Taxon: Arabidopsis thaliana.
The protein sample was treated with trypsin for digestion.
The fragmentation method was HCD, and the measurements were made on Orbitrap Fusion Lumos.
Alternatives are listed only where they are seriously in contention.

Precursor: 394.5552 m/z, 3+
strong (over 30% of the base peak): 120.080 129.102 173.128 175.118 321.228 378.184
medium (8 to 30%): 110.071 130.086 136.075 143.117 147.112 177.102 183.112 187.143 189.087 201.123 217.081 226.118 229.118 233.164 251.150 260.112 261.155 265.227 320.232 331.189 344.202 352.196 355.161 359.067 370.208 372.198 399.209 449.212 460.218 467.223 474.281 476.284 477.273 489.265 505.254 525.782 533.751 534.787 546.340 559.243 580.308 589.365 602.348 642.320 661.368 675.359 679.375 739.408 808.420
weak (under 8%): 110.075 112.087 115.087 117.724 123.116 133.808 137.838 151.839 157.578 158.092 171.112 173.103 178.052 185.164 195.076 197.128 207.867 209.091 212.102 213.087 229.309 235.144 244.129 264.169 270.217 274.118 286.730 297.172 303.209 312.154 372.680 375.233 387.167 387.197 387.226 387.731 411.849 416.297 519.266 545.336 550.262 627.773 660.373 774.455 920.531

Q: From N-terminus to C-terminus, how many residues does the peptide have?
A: The peptide is 10 residues long.

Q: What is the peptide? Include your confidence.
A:
- LDTLHLVENK (0.99)

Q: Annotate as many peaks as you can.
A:
mz,ion
147.112,y1 +K
261.155,y2 +N
489.265,y4 +VE
602.348,y5 +L
739.408,y6 +H
370.208,y6(2+)
477.273,y8(2+) +TL
534.787,y9(2+) +D
229.118,b2 +LD
580.308,b5 +TLH
129.102,y1-H2O
130.086,y1-NH3
244.129,y2-NH3
525.782,y9-H2O(2+)
312.154,b3-H2O
774.455,b7-H2O
387.731,b7-H2O(2+)
201.123,a2
352.196,int(TLH)
467.223,int(DTLH)
110.071,H immonium

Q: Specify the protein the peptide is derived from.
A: MDIS1-interacting receptor like kinase 2 (MIK2, Q8VZG8), residues 168 to 177 (shared; other genes: 4).

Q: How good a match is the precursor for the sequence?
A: Calculated m/z 394.5557 implies an error of -1.2 ppm.

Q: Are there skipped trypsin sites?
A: None present.

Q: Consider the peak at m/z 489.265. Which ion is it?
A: The signal at m/z 489.265 corresponds to y4, namely the last 4 residues (VENK), charge 1+.